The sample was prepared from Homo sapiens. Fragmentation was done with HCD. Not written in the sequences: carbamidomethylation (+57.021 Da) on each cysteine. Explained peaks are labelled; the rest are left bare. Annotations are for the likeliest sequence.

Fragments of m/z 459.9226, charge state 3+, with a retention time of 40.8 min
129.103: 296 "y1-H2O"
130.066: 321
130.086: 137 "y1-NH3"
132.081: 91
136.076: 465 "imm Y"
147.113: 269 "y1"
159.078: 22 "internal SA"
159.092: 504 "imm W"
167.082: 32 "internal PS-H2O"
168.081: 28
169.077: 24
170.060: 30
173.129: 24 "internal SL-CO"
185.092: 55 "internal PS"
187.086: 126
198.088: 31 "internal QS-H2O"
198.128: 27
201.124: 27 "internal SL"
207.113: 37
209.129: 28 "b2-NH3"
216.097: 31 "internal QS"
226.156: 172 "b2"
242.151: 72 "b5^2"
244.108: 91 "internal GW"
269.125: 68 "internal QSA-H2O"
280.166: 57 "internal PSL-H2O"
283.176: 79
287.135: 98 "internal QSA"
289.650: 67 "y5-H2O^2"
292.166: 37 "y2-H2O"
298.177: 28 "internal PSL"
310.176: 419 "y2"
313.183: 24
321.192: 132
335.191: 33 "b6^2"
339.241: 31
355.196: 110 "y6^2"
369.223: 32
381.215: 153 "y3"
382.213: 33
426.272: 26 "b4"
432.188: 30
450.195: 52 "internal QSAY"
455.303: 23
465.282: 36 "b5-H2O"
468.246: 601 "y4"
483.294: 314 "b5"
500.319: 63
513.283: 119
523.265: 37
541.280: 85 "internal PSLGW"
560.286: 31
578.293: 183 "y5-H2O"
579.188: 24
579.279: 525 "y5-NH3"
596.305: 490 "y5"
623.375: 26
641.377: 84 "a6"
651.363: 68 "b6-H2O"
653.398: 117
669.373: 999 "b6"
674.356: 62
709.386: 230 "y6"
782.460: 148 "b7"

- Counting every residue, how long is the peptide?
  12 residues.

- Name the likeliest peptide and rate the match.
  #1 KPSLGWLQSAYK (prob. 0.99)

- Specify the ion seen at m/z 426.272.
  The ion at m/z 426.272 is b4, corresponding to the first 4 residues (KPSL), charge 1+.

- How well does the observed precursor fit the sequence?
  The error is +0.5 ppm, given a calculated m/z of 459.9224.

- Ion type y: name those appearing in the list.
  y1, y2, y3, y4, y5 and y6.

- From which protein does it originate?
  Rho GTPase-activating protein 8 (ARHGAP8, P85298), residues 84 to 95.